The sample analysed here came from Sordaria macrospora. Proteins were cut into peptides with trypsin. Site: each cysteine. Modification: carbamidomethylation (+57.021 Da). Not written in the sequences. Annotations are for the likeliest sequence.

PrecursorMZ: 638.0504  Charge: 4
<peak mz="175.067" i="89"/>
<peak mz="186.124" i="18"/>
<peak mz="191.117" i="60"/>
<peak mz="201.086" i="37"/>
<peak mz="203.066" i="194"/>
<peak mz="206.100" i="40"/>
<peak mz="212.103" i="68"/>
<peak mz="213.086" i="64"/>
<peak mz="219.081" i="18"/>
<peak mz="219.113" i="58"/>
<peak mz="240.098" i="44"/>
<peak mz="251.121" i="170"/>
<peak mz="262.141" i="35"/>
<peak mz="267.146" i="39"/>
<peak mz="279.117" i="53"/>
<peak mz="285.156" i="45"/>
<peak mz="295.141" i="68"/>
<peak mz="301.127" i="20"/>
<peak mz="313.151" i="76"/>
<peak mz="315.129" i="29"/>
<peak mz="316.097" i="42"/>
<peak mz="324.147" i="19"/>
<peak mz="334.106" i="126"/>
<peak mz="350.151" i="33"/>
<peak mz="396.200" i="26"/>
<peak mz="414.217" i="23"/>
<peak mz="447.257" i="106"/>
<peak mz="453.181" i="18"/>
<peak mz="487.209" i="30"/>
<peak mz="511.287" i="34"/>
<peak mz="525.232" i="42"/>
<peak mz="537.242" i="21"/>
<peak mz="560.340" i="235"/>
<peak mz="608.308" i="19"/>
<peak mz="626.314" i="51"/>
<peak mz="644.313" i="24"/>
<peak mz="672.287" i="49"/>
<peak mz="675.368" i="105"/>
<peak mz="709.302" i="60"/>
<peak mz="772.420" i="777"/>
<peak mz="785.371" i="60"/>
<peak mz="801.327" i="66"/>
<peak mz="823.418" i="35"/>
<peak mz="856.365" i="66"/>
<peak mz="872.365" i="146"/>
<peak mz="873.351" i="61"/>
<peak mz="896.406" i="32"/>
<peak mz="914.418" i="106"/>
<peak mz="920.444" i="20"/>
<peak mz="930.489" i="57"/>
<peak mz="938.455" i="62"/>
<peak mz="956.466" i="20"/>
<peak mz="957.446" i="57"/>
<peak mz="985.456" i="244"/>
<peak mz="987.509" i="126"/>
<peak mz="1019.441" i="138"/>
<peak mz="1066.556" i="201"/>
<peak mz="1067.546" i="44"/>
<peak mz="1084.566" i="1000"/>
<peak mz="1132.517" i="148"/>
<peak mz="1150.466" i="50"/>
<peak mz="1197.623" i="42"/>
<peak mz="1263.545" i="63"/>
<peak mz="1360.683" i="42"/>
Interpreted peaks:
* 262.141 = y2+
* 447.257 = y4+
* 560.340 = y5+
* 675.368 = y6+
* 772.420 = y7+
* 930.489 = y9+
* 987.509 = y10+
* 1084.566 = y11+
* 203.066 = b2+
* 334.106 = b3+
* 1066.556 = y11-H2O+
* 1067.546 = y11-NH3+
* 316.097 = b3-H2O+
* 186.124 = int GK
* 191.117 = int FA-CO
* 201.086 = int AE
* 212.103 = int PGG
* 213.086 = int PD
* 219.113 = int FA
* 251.121 = int MF-CO
* 279.117 = int MF
* 301.127 = int HY
* 313.151 = int PGGT
* 315.129 = int AEN
* 324.147 = int WH
* 350.151 = int MFA
* 414.217 = int HYI
* 487.209 = int WHY
* 511.287 = int PDLGK
* 525.232 = int PGGTPD
* 626.314 = int PDLGKD
Peptide: SDMFAENAWHYIPGGTPDLGKDK
Conf.: probable
PTMs: none | Molecular formula: C114H165N29O36S | Monoisotopic mass: 2548.1693 Da | Backbone bonds with an ion: 10 of 22 | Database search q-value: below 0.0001 | Precursor neutral mass: 2548.172 Da